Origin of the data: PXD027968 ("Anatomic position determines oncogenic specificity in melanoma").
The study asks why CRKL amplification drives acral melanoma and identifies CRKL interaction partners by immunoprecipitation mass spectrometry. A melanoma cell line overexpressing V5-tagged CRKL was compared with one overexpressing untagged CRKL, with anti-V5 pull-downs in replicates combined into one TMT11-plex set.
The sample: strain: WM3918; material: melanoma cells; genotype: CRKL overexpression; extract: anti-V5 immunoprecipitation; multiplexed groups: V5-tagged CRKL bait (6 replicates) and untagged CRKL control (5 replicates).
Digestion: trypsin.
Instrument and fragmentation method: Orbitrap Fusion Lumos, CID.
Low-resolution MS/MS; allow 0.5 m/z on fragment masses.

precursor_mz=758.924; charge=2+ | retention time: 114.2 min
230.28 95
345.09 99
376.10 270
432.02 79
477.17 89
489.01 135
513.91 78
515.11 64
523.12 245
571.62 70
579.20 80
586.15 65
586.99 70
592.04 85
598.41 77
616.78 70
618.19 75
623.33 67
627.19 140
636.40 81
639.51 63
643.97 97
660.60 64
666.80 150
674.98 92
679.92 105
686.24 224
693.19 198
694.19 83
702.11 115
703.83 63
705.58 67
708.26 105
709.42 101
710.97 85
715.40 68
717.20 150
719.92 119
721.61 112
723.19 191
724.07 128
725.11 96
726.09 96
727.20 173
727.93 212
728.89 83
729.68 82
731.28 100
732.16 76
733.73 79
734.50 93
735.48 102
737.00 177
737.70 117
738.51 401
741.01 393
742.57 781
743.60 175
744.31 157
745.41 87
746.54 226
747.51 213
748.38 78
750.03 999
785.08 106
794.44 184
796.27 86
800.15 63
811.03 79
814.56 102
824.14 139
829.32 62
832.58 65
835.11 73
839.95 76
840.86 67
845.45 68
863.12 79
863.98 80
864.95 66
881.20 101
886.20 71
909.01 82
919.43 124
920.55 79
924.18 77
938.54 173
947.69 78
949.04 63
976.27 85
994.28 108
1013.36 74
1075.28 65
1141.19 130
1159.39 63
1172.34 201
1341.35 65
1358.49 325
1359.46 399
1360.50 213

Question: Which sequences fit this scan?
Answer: [+229.1629]-DSFNTSLFK[+229.1629]
Estimated confidence: very high

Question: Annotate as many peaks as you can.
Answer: 376.10 (y(1)), 523.12 (y(2)), 636.40 (y(3)), 723.19 (y(4)), 938.54 (y(6)), 1172.34 (y(8)), 345.09 (b(1)), 432.02 (b(2)), 579.20 (b(3)), 693.19 (b(4)), 881.20 (b(6)), 994.28 (b(7)), 618.19 (y(3)-H2O), 863.12 (b(6)-H2O), 976.27 (b(7)-H2O), 750.03 (p-H2O^2+), 694.19 (b(4) isotope)

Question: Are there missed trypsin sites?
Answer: The peptide contains none.

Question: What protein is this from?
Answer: Protein transport protein Sec23A (SEC23A, Q15436), residues 375 to 383; it is shared, with other genes numbering 1.